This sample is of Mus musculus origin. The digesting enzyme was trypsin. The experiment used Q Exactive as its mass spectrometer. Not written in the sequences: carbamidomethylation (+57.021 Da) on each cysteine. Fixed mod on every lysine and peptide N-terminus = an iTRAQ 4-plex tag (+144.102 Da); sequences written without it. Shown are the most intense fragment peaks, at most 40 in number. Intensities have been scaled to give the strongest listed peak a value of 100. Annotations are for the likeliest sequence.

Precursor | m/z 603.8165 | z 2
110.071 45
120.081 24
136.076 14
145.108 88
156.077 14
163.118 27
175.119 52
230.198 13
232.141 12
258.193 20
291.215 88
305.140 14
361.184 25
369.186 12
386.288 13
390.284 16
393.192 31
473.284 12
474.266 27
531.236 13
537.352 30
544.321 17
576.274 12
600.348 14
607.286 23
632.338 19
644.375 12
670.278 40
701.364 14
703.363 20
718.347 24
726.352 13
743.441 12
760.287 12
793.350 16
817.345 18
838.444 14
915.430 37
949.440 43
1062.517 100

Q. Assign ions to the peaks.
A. tag ion (145.108); y1 (175.119); a1 (230.198); b1 (258.193); a3 (386.288); y3 (393.192); b5 (600.348); y5 (607.286); y7 (793.350); y9 (949.440)

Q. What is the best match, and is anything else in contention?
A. IGVADVDMSR, secure

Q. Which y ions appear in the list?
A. y1, y3, y5, y7 and y9.